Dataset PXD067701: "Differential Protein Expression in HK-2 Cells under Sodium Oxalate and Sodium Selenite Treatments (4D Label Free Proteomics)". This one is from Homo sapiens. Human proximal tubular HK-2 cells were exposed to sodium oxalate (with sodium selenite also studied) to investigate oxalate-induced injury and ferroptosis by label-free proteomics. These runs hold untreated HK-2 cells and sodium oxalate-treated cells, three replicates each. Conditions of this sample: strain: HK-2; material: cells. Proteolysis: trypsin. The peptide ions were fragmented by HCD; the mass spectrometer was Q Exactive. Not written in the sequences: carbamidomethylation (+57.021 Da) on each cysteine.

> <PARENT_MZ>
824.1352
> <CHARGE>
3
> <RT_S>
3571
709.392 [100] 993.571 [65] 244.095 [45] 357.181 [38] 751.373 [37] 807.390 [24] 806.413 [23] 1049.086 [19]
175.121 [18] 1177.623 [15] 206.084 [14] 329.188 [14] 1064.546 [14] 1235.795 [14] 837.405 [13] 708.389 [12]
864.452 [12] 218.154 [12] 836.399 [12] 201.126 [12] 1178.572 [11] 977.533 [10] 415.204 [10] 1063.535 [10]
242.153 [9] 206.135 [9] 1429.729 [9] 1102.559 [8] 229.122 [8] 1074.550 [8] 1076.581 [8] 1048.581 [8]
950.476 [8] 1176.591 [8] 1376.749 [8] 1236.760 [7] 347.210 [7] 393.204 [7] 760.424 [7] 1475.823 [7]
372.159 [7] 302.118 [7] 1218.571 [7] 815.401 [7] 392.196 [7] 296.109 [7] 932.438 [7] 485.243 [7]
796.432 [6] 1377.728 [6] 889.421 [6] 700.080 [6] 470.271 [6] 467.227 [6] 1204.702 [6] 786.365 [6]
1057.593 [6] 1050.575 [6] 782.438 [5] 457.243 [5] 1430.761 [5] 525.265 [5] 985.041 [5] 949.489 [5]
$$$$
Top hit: GGEIQPVSVKVGDKVLLPEYGGTK
How sure: 0.90
Mods: none
Formula: C111H184N28O35
Precursor error: +14.5 ppm
Matched intensity: 36%
Measured neutral mass: 2469.384 Da
Order taken from the database: G1-E3, P6-K10, G12-D13, K14-V15, P18-E19, Y20-K24
Ion assignments: 525.27: y5; 751.37: y7; 864.45: y8; 977.53: y9; 1204.70: y11; 1376.75: y13; 1475.82: y14; 993.57: y19²⁺; 1057.59: y20²⁺; 244.10: b3; 357.18: b4; 485.24: b5; 985.04: y19-NH3²⁺; 1048.58: y20-H2O²⁺; 1049.09: y20-NH3²⁺; 467.23: b5-H2O; 1377.73: b14-NH3; 457.24: a5